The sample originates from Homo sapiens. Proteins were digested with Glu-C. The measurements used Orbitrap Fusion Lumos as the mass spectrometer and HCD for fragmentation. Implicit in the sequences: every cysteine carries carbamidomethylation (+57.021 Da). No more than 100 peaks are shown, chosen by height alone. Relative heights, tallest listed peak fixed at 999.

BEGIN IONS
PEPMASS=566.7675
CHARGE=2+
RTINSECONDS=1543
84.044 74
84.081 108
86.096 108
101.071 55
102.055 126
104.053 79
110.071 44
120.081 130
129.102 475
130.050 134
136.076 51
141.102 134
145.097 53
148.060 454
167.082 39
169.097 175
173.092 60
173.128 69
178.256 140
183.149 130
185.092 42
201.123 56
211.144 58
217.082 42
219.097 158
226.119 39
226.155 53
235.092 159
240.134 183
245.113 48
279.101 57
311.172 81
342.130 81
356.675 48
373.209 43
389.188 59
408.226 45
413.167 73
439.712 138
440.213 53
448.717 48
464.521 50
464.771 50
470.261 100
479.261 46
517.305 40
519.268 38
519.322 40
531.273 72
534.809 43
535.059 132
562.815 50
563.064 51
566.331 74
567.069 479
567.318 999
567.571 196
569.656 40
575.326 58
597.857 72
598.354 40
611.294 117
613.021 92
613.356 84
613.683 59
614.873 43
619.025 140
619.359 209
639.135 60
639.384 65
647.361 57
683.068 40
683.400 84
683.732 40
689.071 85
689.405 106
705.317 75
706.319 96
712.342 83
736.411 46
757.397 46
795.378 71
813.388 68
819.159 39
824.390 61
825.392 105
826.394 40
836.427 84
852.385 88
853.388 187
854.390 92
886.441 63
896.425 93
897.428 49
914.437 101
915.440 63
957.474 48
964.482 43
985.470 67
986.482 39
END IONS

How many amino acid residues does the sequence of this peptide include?
The peptide is 10 residues long.

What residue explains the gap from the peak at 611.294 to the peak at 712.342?
The gap amounts to 101.048; the matching residue is threonine (T) at residue mass 101.048.

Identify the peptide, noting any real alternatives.
RGYSFTTTAE (0.98)

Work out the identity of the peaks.
148.06 -> y1, 219.10 -> y2, 611.29 -> b5, 712.34 -> b6, 356.68 -> b6^2, 813.39 -> b7, 914.44 -> b8, 985.47 -> b9, 130.05 -> y1-18, 795.38 -> b7-18, 896.43 -> b8-18, 448.72 -> b8-18^2, 886.44 -> a8, 957.47 -> a9, 84.04 -> imm E-18, 102.06 -> imm E, 120.08 -> imm F, 136.08 -> imm Y, 897.43 -> b8-18 13C, 915.44 -> b8 13C, 986.48 -> b9 13C

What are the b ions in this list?
b5, b6, b7, b8 and b9.

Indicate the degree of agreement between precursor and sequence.
theoretical_mz=566.7671; error=+0.7 ppm.

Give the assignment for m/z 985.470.
Peak m/z 985.470 -> b9: the first 9 residues (RGYSFTTTA), charge 1+.

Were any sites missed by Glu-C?
None were missed.